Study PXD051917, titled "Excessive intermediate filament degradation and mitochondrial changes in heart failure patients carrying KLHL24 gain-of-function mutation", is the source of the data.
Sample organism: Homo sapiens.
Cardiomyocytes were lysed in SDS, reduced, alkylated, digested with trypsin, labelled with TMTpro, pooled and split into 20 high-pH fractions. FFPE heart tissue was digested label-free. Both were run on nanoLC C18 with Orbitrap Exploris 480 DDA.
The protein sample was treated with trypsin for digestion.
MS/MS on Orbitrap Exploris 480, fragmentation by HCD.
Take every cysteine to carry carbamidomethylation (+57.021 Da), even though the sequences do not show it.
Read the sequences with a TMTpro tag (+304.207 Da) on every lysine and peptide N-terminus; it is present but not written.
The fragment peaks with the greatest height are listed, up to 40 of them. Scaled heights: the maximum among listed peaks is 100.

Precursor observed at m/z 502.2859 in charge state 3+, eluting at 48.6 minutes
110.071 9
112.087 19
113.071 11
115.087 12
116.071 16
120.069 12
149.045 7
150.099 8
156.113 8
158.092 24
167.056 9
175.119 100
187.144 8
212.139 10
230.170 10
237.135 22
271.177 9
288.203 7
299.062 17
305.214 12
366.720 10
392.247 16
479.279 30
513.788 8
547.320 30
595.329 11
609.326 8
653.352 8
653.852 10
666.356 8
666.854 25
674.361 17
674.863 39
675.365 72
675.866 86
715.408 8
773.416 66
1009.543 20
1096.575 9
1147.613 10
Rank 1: SSPRPEGTTLR, high
PTMs: only the fixed ones; Calculated monoisotopic mass: 1503.8330 Da; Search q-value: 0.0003; From protein: Striated muscle preferentially expressed protein kinase (SPEG, Q15772); Order not shown by the fragments: P3-R4, P5-E6, G7-T9
Peak annotations: 175.12 y(1), 773.42 y(7), 479.28 b(2), 547.32 y(5), 158.09 y(1)-NH3, 1009.54 y(9)-NH3, 112.09 immonium R-NH3, 392.25 b(1), 305.21 tag ion, 366.72 b(4)^2+, 271.18 y(2)-NH3, 1096.58 y(10)-NH3, 609.33 b(9)^2+, 513.79 y(9)^2+, 715.41 b(4)-NH3, 288.20 y(2)